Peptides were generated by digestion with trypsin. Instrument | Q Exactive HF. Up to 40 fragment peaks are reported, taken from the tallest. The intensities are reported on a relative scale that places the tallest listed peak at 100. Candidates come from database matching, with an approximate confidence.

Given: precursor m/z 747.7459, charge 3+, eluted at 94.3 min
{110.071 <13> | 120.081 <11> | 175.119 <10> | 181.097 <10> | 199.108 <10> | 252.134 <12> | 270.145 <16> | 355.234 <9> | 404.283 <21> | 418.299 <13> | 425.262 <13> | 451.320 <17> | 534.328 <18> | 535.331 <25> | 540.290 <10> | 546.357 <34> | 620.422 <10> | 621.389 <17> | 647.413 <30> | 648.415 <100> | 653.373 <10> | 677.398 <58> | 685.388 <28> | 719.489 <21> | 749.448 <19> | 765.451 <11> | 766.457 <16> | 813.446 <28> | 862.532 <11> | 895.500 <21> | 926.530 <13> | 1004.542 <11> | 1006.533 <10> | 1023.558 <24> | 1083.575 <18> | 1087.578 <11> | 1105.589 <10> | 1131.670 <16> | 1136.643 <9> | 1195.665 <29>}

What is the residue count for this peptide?
16 residues in total.

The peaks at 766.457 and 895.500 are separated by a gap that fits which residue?
The distance between the peaks is 129.043, which fits the residue mass of glutamate (E), 129.043.

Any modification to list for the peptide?
Yes, this peptide carries a TMTpro tag on the N-terminus.

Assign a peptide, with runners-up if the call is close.
  (tmtpro)-IQMPTETLQELLDLHR, 99%

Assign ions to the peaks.
b3 (677.398); b2 (546.357); y8 (1023.558); y7 (895.500); y6 (766.457); y3 (425.262); H immonium (110.071); b1 (418.299); b7-H2O (1087.578); b6 (1004.542); y4 (540.290); y8-NH3 (1006.533); y1 (175.119); b7 (1105.589); y5 (653.373); y9 (1136.643)

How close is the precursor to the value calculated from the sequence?
The calculated value is m/z 747.7459, and the resulting error is 0.0 ppm.

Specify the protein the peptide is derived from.
Guanylate-binding protein 2 (Gbp2, Q63663), residues 341 to 356.

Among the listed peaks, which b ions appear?
b1, b2, b3, b6 and b7.